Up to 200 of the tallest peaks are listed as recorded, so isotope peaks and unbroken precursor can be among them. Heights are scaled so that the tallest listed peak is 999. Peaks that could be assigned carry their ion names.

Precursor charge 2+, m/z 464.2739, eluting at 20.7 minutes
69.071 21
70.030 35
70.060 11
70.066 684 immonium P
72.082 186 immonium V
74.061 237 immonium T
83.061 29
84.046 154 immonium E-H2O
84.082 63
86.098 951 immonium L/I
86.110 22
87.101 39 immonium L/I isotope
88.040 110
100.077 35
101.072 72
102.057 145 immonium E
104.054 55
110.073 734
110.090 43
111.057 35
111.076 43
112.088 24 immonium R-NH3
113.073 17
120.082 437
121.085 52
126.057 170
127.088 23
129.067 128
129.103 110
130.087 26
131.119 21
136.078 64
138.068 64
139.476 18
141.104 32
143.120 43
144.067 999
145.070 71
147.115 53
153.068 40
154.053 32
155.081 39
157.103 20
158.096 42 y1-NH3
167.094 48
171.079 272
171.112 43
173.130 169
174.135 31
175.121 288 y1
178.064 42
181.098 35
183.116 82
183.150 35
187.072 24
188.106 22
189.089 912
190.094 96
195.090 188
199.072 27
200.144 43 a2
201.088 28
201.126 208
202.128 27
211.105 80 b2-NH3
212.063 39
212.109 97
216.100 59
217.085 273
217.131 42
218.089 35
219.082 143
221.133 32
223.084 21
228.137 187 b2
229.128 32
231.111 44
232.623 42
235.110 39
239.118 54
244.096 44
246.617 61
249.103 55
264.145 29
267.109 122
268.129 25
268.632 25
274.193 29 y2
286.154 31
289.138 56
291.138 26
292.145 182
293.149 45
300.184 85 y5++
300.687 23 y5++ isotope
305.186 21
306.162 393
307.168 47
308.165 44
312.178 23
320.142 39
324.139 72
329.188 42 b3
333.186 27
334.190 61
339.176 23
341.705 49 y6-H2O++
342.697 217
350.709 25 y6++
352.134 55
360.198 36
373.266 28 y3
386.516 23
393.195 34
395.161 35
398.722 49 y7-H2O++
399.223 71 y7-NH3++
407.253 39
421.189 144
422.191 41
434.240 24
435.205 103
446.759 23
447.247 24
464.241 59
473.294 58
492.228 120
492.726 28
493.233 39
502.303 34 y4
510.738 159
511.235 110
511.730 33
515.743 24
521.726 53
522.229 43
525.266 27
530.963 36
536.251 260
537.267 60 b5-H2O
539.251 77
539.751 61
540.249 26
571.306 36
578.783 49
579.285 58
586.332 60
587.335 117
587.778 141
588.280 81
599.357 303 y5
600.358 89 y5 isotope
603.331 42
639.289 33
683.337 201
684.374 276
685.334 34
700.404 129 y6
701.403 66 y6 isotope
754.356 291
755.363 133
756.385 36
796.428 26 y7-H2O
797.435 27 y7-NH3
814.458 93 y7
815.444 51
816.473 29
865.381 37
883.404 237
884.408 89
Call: INTPEVVR 30% or another sequence or form 70%
Precursor neutral mass: 926.533 Da

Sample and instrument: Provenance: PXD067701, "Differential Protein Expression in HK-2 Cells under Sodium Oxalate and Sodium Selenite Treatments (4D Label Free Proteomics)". Taxonomy: Homo sapiens. Conditions of this sample: strain: HK-2; material: cells. Proteolysis was carried out with trypsin. The spectra come from Q Exactive, and fragmentation was by HCD.